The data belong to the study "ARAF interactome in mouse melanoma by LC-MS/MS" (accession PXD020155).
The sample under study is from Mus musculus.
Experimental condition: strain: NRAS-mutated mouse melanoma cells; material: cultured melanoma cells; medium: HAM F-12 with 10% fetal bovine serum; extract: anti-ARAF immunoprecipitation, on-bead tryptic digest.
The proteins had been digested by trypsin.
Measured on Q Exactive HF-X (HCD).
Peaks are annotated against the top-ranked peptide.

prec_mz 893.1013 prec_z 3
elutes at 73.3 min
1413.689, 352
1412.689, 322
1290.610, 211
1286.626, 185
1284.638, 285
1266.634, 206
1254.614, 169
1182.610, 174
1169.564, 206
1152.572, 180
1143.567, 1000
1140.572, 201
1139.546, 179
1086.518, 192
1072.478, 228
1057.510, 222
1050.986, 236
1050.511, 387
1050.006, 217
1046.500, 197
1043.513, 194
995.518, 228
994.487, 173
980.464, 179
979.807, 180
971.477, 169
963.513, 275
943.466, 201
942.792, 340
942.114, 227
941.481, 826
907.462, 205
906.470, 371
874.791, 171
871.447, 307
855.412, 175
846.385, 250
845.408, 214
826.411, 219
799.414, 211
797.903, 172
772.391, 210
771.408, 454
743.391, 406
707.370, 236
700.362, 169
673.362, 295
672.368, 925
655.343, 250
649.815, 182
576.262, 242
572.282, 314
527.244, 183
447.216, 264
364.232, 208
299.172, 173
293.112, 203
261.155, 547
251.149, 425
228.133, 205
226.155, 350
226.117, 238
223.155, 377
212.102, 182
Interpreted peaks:
y5: 576.262
y8: 846.385
y10: 1046.500
y11: 1143.567
y11++: 572.282
y12: 1290.610
b3: 299.172
b8: 855.412
y9-H2O: 941.481
Sequence: QGIQVNSQFQQEFPSLQAAGDQEK, probable
Mods: none
Calculated mass: 2676.2780 Da
Matched intensity: 19%
From protein: Proline-rich coiled-coil 2C (Prrc2c, S4R2E2)
Taxon: Mus musculus
Precursor neutral mass: 2676.282 Da
Order taken from the database: Q1-I3, Q4-Q8, F9-E12, S15-L16, Q17-A19, G20-K24